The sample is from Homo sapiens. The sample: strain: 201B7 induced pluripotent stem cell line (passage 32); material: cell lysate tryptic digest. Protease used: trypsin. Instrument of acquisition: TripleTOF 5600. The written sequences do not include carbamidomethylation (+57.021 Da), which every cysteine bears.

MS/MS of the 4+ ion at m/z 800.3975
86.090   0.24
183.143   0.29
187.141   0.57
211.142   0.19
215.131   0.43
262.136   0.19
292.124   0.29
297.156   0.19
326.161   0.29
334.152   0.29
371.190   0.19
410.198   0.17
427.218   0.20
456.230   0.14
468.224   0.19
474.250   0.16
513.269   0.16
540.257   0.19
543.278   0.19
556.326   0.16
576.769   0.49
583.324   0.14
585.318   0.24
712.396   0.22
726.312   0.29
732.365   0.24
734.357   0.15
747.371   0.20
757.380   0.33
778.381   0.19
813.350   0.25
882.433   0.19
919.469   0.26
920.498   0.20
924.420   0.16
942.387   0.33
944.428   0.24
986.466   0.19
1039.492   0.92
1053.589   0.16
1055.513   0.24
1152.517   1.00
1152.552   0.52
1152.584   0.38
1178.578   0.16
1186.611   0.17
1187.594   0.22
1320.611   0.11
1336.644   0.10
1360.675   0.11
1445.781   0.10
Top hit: TIIIDNSPQAFAYQLSNGIPIESWFMDK
Confidence: 0.60
Peaks accounted for: 262.136 is y2, 726.312 is y5, 813.350 is y6, 942.387 is y7, 1152.552 is y9, 576.769 is y9(2+), 556.326 is b5, 187.141 is a2